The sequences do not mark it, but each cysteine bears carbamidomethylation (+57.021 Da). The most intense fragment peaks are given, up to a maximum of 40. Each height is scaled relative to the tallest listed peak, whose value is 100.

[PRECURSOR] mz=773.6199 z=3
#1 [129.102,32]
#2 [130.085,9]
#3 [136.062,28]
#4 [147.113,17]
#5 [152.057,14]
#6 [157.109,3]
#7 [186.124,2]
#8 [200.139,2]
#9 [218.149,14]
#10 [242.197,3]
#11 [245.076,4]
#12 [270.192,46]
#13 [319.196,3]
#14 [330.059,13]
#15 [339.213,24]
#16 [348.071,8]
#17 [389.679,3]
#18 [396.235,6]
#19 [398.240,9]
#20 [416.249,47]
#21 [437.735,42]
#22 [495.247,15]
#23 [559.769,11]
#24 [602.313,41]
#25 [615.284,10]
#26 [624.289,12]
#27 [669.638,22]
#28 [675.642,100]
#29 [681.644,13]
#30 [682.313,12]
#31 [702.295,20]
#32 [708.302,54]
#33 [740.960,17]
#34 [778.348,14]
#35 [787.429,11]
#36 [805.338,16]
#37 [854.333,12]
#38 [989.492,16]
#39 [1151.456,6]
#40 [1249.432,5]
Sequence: RLS[Phospho]GS[Phospho]S[Phospho]EDEEDSGKGEPTAK
Confidence in the match: probable, 95%
Other possibilities: none
Mods: phosphorylation on S3, phosphorylation on S5 and phosphorylation on S6; Formula: C82H138N25O47P3; Theoretical neutral mass: 2317.8390 Da; Bond coverage: 11 of 19; Measured neutral mass: 2317.838 Da; Stretches of unproven order: R1-L2, S3-D8, G13-K14, G15-E16
Assignments: y1 (147.113); y2 (218.149); y3 (319.196); y4 (416.249); y6 (602.313); y8 (787.429); y9++ (437.735); y10 (989.492); y10++ (495.247); y11++ (559.769); y12++ (624.289); b2 (270.192); y1-H2O (129.102); y1-NH3 (130.085); y2-H2O (200.139); y4-H2O (398.240); y12-H2O++ (615.284); b3-H3PO4 (339.213); b4-H3PO4 (396.235); a2 (242.197); p-H3PO4+++ (740.960); int GK (186.124); int ED (245.076)

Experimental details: Source species: Homo sapiens. Sample conditions: material: cancer cell line. The proteins underwent trypsin digestion. Spectra were acquired on Q Exactive Plus.